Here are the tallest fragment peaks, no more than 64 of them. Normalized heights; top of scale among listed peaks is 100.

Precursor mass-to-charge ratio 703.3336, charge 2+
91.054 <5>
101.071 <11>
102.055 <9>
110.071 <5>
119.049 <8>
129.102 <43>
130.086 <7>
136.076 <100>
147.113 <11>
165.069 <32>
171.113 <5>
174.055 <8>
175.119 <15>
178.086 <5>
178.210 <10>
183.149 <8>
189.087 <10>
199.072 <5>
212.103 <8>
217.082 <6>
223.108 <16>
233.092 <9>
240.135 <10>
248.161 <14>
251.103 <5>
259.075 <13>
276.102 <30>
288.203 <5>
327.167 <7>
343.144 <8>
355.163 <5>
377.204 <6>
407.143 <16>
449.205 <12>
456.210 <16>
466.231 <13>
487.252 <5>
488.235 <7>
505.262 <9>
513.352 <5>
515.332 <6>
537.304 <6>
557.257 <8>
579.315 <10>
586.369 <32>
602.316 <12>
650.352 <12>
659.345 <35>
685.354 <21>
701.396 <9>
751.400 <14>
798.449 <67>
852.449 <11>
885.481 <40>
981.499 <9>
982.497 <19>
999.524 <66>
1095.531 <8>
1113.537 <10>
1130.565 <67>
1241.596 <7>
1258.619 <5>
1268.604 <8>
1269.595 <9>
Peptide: M[Oxidation]QMNSPDANIIR (0.99)
Modified residues: oxidation on M1
Mass error: +2.6 ppm
Matched intensity: 43%
Ions assigned: y1 175.119; y2 288.203; y4 515.332; y5 586.369; y6 701.396; y7 798.449; y8 885.481; y9 999.524; y10 1130.565; y11 1258.619; b2 276.102; b3 407.143; y9-NH3 982.497; y10-NH3 1113.537; y11-NH3 1241.596; b2-CH4SO 212.103; b2-NH3 259.075; b3-CH4SO 343.144; Q immonium 101.071

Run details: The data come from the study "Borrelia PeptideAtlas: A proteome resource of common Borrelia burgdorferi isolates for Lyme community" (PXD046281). organism=Borreliella burgdorferi. The sample: run type: fraction series; strain: B31-5A4; extract: total proteome, high pH reversed-phase fractionation; fraction: fraction 14.